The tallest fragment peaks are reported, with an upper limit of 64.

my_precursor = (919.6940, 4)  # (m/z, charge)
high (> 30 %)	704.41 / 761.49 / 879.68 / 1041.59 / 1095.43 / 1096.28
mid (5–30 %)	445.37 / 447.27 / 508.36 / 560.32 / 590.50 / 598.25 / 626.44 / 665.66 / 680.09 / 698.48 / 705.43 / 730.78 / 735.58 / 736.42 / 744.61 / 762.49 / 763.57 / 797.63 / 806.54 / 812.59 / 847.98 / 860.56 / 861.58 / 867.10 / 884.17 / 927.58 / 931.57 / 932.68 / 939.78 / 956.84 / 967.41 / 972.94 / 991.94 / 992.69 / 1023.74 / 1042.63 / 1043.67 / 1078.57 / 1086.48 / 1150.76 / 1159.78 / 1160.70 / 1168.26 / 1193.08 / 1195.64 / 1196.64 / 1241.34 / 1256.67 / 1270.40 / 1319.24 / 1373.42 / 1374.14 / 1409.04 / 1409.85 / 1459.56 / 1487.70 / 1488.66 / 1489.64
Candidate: [+304.2054]-C[+57.0215]FSIDNPGYEPEVVAVHPGGDTVAVGGSDGNVR
Chance of being right: 99%
Mods: an iTRAQ 8-plex tag on the N-terminus and carbamidomethylation on C1; Chemical formula: C151[13C]7H243N44[15N]O54S; Calculated mass: 3674.7578 Da; Error: -3.0 ppm; Cleavages seen: 11 of 32
Fragment ions: {"y4": 445.37, "y5": 560.32, "y7": 704.41, "y7 13C": 705.43, "y23+++": 730.78, "y8": 761.49, "y8 13C": 762.49, "b4": 812.59, "y9": 860.56, "b5": 927.58, "y10": 931.57, "b6 or b16++": 1041.59, "y23++": 1095.43, "y24++": 1159.78, "b8": 1195.64, "y25++": 1241.34, "b23++": 1373.42, "b24++": 1409.04, "b10": 1487.70, "b10 13C": 1488.66}

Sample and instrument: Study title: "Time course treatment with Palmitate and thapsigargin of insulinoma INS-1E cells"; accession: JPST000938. The analysed material came from Rattus rattus. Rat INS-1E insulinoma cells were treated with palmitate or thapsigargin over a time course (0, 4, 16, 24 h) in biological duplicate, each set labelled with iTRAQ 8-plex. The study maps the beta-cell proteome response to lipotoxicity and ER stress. Sample details: material: INS-1E insulinoma cells; strain: INS-1E. Cleaved with trypsin. Peptides were fragmented with CID and the spectra were recorded on LTQ Orbitrap Velos. MS2 resolution: low (0.5 m/z tolerance).